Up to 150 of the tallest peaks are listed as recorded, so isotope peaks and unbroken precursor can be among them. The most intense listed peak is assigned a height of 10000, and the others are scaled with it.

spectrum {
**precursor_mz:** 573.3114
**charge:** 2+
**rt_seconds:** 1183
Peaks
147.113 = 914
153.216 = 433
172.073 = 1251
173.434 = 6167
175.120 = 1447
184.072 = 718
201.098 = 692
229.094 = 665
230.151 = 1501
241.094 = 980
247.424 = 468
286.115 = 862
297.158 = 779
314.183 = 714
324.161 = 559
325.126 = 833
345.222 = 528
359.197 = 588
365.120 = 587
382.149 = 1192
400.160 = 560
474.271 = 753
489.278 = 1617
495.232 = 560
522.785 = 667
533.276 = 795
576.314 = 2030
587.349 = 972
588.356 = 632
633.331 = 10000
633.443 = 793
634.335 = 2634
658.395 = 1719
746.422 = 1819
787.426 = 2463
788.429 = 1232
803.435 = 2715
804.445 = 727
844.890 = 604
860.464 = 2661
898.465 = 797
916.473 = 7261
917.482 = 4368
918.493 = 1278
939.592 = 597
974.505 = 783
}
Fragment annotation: 175.120: y1 +R | 345.222: y3 +VA | 474.271: y4 +E | 587.349: y5 +L | 658.395: y6 +A | 787.426: y7 +E | 916.473: y8 +E | 522.785: y9(2+) +K | 230.151: b2 +TK | 359.197: b3 +E | 898.465: y8-18 | 588.356: y5 iso1 | 788.429: y7 iso1 | 917.482: y8 iso1 | 918.493: y8 iso2
Match: TKEEALEVAR, probability 99%
Modifications: none; Protein match: Biotin carboxylase (accC, Q187P8); Residues: 140-149; Organism: Clostridioides difficile; Measured neutral mass: 1144.608 Da

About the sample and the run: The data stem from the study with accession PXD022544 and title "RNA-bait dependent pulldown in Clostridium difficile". Source species: Clostridioides difficile 630. Sample conditions: strain: 630; material: cell lysate; extract: RNA-bait pull-down eluate (streptavidin beads). The protein sample was treated with trypsin for digestion. Fragmentation was carried out by HCD, with Orbitrap Fusion as the instrument.